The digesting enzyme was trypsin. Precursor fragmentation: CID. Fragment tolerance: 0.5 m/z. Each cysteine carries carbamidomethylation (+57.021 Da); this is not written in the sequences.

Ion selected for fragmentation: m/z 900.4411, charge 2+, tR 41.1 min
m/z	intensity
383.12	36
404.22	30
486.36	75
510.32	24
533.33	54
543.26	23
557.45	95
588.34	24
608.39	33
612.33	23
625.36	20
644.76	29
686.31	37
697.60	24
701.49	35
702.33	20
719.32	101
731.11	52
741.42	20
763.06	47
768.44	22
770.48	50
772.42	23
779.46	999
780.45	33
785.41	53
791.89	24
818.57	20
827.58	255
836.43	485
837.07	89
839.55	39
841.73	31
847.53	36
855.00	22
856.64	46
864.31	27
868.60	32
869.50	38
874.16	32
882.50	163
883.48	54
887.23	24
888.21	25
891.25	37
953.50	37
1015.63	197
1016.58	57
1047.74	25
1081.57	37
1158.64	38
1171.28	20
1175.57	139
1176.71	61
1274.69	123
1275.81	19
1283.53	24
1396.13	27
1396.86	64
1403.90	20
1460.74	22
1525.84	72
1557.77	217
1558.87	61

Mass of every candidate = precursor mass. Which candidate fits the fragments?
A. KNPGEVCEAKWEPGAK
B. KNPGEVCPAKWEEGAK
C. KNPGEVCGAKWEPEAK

KNPGEVCPAKWEEGAK, choice B.

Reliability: confident
Interpreted peaks: 404.22 y4, 533.33 y5, 719.32 y6, 847.53 y7, 1015.63 y9, 1175.57 y10, 588.34 y10^2, 1274.69 y11, 1460.74 y13, 731.11 y13^2, 1557.77 y14, 779.46 y14^2, 836.43 y15^2, 625.36 b6, 785.41 b7, 882.50 b8, 953.50 b9, 1081.57 b10, 1396.86 b12, 1525.84 b13, 701.49 y6-H2O, 1158.64 y10-NH3, 608.39 b6-NH3, 768.44 b7-NH3, 827.58 b15^2 or y15-H2O^2, 883.48 b8 isotope, 1016.58 y9 isotope, 1176.71 y10 isotope, 1275.81 y11 isotope, 1558.87 y14 isotope